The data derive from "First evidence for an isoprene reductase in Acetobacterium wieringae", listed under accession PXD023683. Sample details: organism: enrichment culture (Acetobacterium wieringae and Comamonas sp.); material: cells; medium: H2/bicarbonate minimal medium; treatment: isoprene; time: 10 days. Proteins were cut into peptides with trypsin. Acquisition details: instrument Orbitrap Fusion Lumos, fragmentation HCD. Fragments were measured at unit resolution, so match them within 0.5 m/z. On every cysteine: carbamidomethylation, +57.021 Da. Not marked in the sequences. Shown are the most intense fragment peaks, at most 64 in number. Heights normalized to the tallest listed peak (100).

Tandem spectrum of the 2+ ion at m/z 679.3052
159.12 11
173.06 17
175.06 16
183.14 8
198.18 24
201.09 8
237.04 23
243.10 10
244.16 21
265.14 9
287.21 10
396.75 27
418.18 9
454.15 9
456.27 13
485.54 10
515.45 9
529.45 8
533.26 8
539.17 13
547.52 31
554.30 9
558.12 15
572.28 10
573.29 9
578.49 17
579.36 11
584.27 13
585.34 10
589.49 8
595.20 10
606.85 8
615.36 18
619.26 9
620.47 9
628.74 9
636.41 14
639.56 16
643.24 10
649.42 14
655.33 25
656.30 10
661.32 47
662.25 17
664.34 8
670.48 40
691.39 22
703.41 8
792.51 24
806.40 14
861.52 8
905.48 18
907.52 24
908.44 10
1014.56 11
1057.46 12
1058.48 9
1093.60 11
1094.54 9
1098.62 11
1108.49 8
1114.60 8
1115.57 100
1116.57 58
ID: TYWDHAQHSGR
Conf.: 0.99
Modifications: none; Theoretical neutral mass: 1356.5959 Da; Cleavages seen: 7 of 10; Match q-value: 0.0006; Order not fixed by the main ion series: T1-Y2, H8-G10
Ion assignments: p-H2O²⁺ = 670.48 | y9²⁺ = 547.52 | y7²⁺ = 396.75 | y6 = 655.33 | y8 = 907.52 | y7 = 792.51 | a2 = 237.04 | y1 = 175.06 | y4 = 456.27 | y5 = 584.27 | imm(W) = 159.12 | y9 = 1093.60 | y8 isotope = 908.44 | y6 isotope = 656.30 | b2 = 265.14 | y9 isotope = 1094.54 | b9-H2O = 1108.49 | b5 = 703.41